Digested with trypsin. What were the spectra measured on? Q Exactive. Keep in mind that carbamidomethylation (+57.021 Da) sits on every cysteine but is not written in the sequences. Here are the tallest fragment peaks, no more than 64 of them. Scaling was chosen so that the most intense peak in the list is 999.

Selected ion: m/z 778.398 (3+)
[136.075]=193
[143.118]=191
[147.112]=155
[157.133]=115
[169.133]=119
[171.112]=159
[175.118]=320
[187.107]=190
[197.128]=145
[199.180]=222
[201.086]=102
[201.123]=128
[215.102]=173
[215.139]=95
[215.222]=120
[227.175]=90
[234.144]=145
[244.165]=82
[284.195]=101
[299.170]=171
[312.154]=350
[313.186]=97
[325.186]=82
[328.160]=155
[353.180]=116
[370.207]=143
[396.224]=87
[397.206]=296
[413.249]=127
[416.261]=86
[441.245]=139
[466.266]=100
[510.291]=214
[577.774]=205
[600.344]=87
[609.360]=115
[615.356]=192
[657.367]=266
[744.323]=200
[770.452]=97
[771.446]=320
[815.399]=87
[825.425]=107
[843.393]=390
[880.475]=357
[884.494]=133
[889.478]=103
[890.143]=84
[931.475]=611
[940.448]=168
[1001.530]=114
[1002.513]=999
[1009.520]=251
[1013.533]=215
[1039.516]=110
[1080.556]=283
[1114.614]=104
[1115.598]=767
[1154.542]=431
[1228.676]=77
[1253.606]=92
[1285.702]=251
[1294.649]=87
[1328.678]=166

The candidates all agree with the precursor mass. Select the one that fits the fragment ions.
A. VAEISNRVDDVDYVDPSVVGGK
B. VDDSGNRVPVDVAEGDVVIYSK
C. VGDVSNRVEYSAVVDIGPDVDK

Select B (VDDSGNRVPVDVAEGDVVIYSK). The matched b and y ions number 2 for A, 18 for B and 1 for C.

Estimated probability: 99%
Ions assigned: immonium Y = 136.075, internal-VA-CO = 143.118, y1 = 147.112, internal-VP-CO = 169.133, internal-VA = 171.112, a2 = 187.107, internal-VP = 197.128, internal-AE = 201.086, b2 = 215.102, y2 = 234.144, internal-PVD = 312.154, y3 = 397.206, y4 = 510.291, b11 2+ = 577.774, y5 = 609.360, b7 = 744.323, a8 = 815.399, b8 = 843.393, y8 = 880.475, b9 = 940.448, y19 2+ = 1002.513, y9 = 1009.520, b10 = 1039.516, y10 = 1080.556, b11 = 1154.542, b12 = 1253.606, y12 = 1294.649
Likely also present: AAQGLLACGVAQGALR, 2+, precursor 778.42. Ions: y1 = 175.118, b4 = 328.160, y4 = 416.261, b5 = 441.245, y6 = 615.356, y8 = 771.446, y9 = 931.475, y11 = 1115.598, y12 = 1228.676, y13 = 1285.702